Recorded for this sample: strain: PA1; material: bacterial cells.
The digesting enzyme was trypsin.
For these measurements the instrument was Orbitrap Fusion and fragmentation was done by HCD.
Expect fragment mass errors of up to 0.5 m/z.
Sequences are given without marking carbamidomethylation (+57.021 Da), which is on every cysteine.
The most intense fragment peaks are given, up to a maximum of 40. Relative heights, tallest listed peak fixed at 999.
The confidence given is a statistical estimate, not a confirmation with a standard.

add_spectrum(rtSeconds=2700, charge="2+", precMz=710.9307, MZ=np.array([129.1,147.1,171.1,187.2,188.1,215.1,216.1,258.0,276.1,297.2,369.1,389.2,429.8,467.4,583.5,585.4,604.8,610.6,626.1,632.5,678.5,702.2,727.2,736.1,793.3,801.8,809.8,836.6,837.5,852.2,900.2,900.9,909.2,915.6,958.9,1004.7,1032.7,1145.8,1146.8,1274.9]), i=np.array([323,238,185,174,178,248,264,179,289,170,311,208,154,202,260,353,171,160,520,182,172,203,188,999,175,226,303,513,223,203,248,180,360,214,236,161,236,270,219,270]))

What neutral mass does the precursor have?
1419.847 Da, calculated as (m/z − 1.00728) × 2.

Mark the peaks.
147.1 is y1, 276.1 is y2, 389.2 is y3, 585.4 is y5, 626.1 is y11++, 171.1 is b2, 836.6 is b8, 1032.7 is b10, 1145.8 is b11, 1274.9 is b12, 129.1 is y1-H2O, 915.6 is b9-H2O, 467.4 is a5, 702.2 is parent-H2O++, 837.5 is b8 13C, 1146.8 is b11 13C

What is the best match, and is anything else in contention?
1) VAPAREVIPVIEK (secure)

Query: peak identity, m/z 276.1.
At m/z 276.1 the ion is y2, which denotes the last 2 residues (EK), charge 1+.

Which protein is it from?
Alpha/beta hydrolase (BK022_24635, A0A1S1NVF0), residues 159 to 171.

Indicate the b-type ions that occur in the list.
b2, b8, b10, b11 and b12.

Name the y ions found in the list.
y1, y2, y3, y5 and y11.